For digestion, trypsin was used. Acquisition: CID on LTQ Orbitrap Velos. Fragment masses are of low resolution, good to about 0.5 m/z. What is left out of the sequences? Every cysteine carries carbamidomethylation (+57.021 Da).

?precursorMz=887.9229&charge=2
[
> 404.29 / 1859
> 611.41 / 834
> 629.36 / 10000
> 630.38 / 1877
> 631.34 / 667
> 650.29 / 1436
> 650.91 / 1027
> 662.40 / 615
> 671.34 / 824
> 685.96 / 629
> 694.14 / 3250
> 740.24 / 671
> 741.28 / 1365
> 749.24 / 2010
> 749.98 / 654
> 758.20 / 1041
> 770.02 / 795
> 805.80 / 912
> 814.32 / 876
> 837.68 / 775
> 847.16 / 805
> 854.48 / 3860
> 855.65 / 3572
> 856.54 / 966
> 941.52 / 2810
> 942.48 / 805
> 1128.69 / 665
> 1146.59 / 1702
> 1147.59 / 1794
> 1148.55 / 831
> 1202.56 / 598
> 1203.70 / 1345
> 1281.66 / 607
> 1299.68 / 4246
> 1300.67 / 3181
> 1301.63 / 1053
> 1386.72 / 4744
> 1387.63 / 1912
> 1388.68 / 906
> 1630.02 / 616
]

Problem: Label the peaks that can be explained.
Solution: {"629.36": "y6", "1386.72": "y13", "1299.68": "y12", "854.48": "y8", "694.14": "y13 2+", "1300.67": "y12 isotope", "941.52": "y9", "1387.63": "y13 isotope", "630.38": "y6 isotope", "404.29": "y4", "1146.59": "b10", "650.29": "y12 2+", "758.20": "y14 2+", "814.32": "y15 2+", "611.41": "y6-H2O", "942.48": "y9 isotope", "1128.69": "b10-H2O", "1281.66": "y12-H2O", "1202.56": "y11"}

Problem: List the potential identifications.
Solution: FLQSPNM(ox)SPQPQGAEK
Estimated probability: 0.99

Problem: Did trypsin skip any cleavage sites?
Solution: None were missed.